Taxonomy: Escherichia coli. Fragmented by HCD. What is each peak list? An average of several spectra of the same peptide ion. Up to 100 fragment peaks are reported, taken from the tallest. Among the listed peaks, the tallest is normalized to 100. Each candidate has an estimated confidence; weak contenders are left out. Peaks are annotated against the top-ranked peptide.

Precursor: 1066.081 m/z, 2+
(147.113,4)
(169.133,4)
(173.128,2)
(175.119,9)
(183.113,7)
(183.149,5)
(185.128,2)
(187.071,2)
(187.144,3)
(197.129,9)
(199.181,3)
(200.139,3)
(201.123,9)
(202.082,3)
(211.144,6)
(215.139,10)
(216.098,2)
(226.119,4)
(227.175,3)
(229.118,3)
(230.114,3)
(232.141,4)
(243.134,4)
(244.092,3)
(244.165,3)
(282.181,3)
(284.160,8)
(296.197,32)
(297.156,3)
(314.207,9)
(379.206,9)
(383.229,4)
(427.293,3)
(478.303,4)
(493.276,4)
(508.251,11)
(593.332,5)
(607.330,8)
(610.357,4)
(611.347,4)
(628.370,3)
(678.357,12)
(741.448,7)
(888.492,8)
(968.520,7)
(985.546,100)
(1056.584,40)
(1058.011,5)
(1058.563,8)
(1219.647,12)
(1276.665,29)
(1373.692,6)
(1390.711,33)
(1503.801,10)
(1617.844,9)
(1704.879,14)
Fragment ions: 985.55 = y9, 1056.58 = y10, 1390.71 = y13, 296.20 = b3-H2O, 1276.67 = y12, 1704.88 = y16, 1219.65 = y11, 678.36 = y6, 508.25 = y4, 215.14 = int TL, 1503.80 = y14, 201.12 = b2, 379.21 = y3, 314.21 = b3, 1617.84 = y15, 197.13 = int TL-H2O, 175.12 = y1, 1058.56 = b10-NH3, 888.49 = y8, 968.52 = y9-NH3, 183.11 = b2-H2O, 741.45 = b7, 1373.69 = y13-NH3, 211.14 = int PI, 183.15 = int PI-CO, 232.14 = y2, 610.36 = b6-H2O, 611.35 = b6-NH3, 478.30 = int PPIAV, 282.18 = int PIA, 427.29 = b4, 628.37 = b6, 229.12 = int VE, 199.18 = int LL-CO, 227.18 = int LL, 187.14 = int TL-CO, 202.08 = int SN, 173.13 = a2, 185.13 = int IA
Top hit: VTLLSNLNGYAPPIAVEFGR
Confidence: very high, 99%
Mods: none
Explained intensity: 86%
Protein match: Motility protein A (motA, P09348)
Protein positions: 243-262
Residues whose order the peaks leave open: V1-T2, P13-I14, A15-V16